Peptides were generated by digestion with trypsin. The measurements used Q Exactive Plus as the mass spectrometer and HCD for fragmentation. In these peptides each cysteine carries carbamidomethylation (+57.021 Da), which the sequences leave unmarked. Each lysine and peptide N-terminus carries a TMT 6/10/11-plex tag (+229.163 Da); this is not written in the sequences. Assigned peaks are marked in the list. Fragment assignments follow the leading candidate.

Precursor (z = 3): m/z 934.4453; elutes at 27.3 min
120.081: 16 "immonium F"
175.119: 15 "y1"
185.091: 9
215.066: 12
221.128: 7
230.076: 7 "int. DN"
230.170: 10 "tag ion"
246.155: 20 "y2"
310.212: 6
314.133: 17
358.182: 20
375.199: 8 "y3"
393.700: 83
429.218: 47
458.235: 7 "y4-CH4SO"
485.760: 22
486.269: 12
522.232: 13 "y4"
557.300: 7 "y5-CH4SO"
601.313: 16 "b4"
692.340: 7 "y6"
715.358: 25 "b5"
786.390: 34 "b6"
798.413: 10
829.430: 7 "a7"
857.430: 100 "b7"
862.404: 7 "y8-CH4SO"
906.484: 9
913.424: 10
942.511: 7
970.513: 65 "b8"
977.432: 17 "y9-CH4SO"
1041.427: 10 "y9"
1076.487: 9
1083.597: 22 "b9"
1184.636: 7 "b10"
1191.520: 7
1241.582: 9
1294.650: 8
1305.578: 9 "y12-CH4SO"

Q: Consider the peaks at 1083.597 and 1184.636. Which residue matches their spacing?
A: The residue matching the gap of 101.039 is threonine (T), residue mass 101.048.

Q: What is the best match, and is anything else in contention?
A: GAQDNAALLTTFNDVDM[+15.9949]SAVM[+15.9949]EAR (0.99)

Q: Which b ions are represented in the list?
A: b4, b5, b6, b7, b8, b9 and b10.

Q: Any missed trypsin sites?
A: Missed sites: 0.